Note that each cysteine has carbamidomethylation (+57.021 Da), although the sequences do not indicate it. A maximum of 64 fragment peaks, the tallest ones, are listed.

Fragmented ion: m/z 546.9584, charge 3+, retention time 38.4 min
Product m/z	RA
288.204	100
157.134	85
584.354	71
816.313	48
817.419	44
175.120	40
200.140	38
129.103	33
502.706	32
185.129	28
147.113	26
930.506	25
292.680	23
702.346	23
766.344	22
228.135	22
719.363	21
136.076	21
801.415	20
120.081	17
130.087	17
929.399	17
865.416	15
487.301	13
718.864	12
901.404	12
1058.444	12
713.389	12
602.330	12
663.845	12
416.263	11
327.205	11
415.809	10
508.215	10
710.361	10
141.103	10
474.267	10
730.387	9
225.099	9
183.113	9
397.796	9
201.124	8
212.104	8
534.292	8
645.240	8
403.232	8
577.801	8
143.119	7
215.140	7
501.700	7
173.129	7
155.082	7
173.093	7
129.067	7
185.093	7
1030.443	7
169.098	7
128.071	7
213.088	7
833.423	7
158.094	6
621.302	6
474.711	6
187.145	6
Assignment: ALQTASHLSQQADLR
Est. probability: 99%
Next best: none close
Modified residues: none
Monoisotopic mass: 1637.8485 Da
Precursor mass error: +2.9 ppm
Share of listed intensity explained: 37%
Protein: Dolichyl-diphosphooligosaccharide--protein glycosyltransferase subunit 2 (RPN2, P04844)
Observed mass: 1637.853 Da
Annotated peaks: a2 at 157.134, y1-NH3 at 158.094, y1 at 175.120, b2 at 185.129, y2 at 288.204, y3 at 403.232, y4 at 474.267, y10++ at 577.801, y5 at 602.330, y12++ at 663.845, y13-H2O++ at 718.864, y13-NH3++ at 719.363, y6 at 730.387, y7 at 817.419, y8 at 930.506

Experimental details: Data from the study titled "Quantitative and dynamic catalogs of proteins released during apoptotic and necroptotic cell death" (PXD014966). Sample from Homo sapiens. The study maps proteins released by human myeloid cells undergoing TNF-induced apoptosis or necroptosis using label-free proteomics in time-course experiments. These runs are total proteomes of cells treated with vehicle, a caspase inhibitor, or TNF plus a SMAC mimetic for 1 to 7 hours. Sample conditions: time: 7 h; method: label-free. Proteolytic enzyme: trypsin. MS/MS fragmentation: HCD.